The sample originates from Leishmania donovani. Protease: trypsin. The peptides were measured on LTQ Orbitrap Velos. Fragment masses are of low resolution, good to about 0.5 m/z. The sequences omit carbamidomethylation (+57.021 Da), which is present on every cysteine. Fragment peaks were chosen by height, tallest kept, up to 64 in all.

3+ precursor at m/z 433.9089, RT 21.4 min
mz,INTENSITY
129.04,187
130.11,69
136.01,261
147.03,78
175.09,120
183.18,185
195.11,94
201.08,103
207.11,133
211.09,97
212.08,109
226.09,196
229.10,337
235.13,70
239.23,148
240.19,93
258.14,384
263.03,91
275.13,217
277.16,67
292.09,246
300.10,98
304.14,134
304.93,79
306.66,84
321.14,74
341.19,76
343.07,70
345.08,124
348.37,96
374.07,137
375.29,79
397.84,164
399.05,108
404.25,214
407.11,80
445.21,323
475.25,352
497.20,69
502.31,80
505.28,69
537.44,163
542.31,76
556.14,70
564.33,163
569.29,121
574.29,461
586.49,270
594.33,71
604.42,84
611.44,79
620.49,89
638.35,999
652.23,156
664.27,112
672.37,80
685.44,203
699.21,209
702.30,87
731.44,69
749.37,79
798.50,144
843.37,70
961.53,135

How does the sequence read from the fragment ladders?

The uncharged mass of the precursor at m/z 433.9089 (3+) is 1298.705 Da.

y ladder, starting at 19.018 for water plus a proton, read from the C-terminus:
y1 147.03: +128.01 = K/Q
y2 275.13: +128.10 = K/Q
y3 404.25: +129.12 = E
y4 475.25: +71.00 = A
y6 699.21: +223.96 = a gap (could be H + S, in either order)
y7 798.50: +99.29 = V
y8 961.53: +163.03 = Y
Last y ion to MH+: 338.18 = a gap that this step does not resolve

For the b series, read from the N-terminus and start from a proton (1.007):
b2 226.09: +225.08 = a gap (could be K/Q + P, in either order)
b4 502.31: +276.22 = a gap (could be E + F, or E + M(+15.99), or L/I + Y, in either order)

Across the two ladders, b 226.09 to the complement of y 961.53: 113.10 = L/I

These steps get as far as (225.08 Da)LYV(223.96 Da)AE(K/Q)(K/Q), leaving the gaps open. L is written for L/I.

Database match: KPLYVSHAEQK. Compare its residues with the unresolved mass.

KP weighs 225.148, for the gap of 225.08.
SH weighs 224.091, for the gap of 223.96.
Total: 1298.698 Da calculated, 1298.705 Da from the precursor.

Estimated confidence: 0.99
Peak annotations:
136.01 → imm. Y
147.03 → y1
226.09 → b2
258.14 → y2-NH3
275.13 → y2
306.66 → y5²⁺
341.19 → y6-H2O²⁺
345.08 → b6²⁺
404.25 → y3
475.25 → y4
502.31 → b4
586.49 → y10²⁺
594.33 → y5-H2O
699.21 → y6
798.50 → y7
961.53 → y8